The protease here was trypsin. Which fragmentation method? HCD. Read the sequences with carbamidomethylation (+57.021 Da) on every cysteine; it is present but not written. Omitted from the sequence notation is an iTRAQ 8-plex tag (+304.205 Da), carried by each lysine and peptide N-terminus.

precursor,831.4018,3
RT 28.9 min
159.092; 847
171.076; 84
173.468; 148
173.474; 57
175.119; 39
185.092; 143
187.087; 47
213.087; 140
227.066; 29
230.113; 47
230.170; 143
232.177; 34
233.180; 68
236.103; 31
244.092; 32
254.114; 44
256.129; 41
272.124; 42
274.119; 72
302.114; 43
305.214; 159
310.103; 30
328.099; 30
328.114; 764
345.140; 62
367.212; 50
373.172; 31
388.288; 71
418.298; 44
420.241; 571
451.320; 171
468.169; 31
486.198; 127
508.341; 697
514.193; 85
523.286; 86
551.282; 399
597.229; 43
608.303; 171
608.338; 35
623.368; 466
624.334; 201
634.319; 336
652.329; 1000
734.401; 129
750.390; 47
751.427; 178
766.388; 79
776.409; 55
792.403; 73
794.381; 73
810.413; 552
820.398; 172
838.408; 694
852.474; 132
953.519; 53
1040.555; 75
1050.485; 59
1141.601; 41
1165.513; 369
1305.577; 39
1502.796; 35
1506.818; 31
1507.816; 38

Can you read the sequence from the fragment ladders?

In neutral form, the 3+ precursor at m/z 831.4018 has a mass of 2491.184 Da.

Beginning at water plus a proton (19.018), read the y ions from the C-terminus:
y1 451.320: +432.302 = K(+304.21)
y2 508.341: +57.021 = G
y3 623.368: +115.027 = D
y4 751.427: +128.059 = Q
y5 852.474: +101.047 = T
y6 953.519: +101.045 = T
y7 1040.555: +87.036 = S
y8 1141.601: +101.046 = T
Beyond the last y ion, up to the whole peptide (MH+): 1350.59 = a stretch that the mass alone does not identify

Stepping through the b ions from the N-terminus, beginning from a proton (1.007):
b1 420.241: +419.234 = D with the terminal +304.21
b2 551.282: +131.041 = M
b3 652.329: +101.047 = T
b4 838.408: +186.079 = W
b6 1050.485: +212.077 = a gap consistent with D + P
b7 1165.513: +115.028 = D

Joining the ladders at b 1165.513 and y 1141.601: 186.08 = W

So far the sequence reads DMTW[212.077]DWTSTTQDGK, with masses in place of the unread parts.

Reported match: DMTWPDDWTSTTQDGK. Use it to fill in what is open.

The gap of 212.077 is PD, calculated 212.080.
Peptide mass: 2491.179 Da (calculated).

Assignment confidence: confident
Peak annotations: 159.09 W immonium, 185.09 int PD-CO, 213.09 int PD, 230.11 int TQ, 244.09 int QD, 274.12 int DW-CO, 302.11 int DW, 305.21 intact tag, 328.11 int PDD, 345.14 int TQD, 367.21 y4-H2O^2+, 420.24 b1, 451.32 y1, 508.34 y2, 514.19 int WPDD, 523.29 a2, 551.28 b2, 623.37 y3, 624.33 a3, 634.32 b3-H2O, 652.33 b3, 734.40 y4-NH3, 751.43 y4, 810.41 a4, 820.40 b4-H2O, 838.41 b4, 852.47 y5, 953.52 y6, 1040.56 y7, 1050.49 b6, 1141.60 y8, 1165.51 b7